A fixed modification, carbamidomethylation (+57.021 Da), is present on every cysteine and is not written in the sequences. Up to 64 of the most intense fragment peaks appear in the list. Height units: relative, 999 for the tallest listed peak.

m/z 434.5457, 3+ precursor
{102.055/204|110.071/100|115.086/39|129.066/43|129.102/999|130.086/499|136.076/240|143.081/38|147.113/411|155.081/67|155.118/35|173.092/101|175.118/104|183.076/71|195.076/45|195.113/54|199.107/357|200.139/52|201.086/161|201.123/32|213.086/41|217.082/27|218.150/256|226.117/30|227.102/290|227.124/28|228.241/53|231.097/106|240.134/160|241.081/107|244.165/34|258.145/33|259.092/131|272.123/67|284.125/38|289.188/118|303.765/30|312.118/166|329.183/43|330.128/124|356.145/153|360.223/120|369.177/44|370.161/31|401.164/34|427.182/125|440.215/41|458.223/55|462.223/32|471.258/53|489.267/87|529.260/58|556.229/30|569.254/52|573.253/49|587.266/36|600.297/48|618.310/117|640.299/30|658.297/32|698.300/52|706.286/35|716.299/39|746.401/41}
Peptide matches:
1. PEEAEKEEAAAK [99%]
Modifications: none; Theoretical neutral mass: 1300.6147 Da; Precursor error: +0.5 ppm; Share of listed intensity explained: 80%; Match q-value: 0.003; Specificity: one end was not made by the enzyme
Fragment annotation:
{102.055/204 [Imm-E]|110.071/100 [none]|115.086/39 [int. AA-CO]|129.066/43 [none]|129.102/999 [y1-H2O]|130.086/499 [y1-NH3]|136.076/240 [none]|143.081/38 [int. AA]|147.113/411 [y1]|155.081/67 [none]|155.118/35 [none]|173.092/101 [int. EA-CO]|175.118/104 [none]|183.076/71 [int. EA-H2O]|195.076/45 [none]|195.113/54 [none]|199.107/357 [a2]|200.139/52 [y2-H2O]|201.086/161 [int. EA]|201.123/32 [y2-NH3]|213.086/41 [none]|217.082/27 [none]|218.150/256 [y2]|226.117/30 [none]|227.102/290 [b2]|227.124/28 [none]|228.241/53 [none]|231.097/106 [int. EE-CO]|240.134/160 [int. EK-H2O]|241.081/107 [int. EE-H2O]|244.165/34 [none]|258.145/33 [int. EK]|259.092/131 [int. EE]|272.123/67 [int. EAA]|284.125/38 [none]|289.188/118 [y3]|303.765/30 [none]|312.118/166 [int. EEA-H2O]|329.183/43 [int. AEK]|330.128/124 [int. EEA]|356.145/153 [b3]|360.223/120 [y4]|369.177/44 [none]|370.161/31 [none]|401.164/34 [int. EEAA]|427.182/125 [b4]|440.215/41 [none]|458.223/55 [int. EAEK]|462.223/32 [none]|471.258/53 [y5-H2O]|489.267/87 [y5]|529.260/58 [y10-H2O++]|556.229/30 [b5]|569.254/52 [b11-H2O++]|573.253/49 [none]|587.266/36 [none]|600.297/48 [y6-H2O]|618.310/117 [y6]|640.299/30 [none]|658.297/32 [none]|698.300/52 [none]|706.286/35 [none]|716.299/39 [none]|746.401/41 [y7]}

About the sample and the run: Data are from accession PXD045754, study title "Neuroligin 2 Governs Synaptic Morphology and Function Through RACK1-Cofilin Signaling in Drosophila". The sample derives from Drosophila melanogaster. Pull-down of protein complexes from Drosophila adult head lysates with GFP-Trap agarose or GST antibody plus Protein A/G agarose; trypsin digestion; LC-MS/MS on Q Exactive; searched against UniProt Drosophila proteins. Digestion: trypsin. MS2 spectra: HCD, acquired on Q Exactive.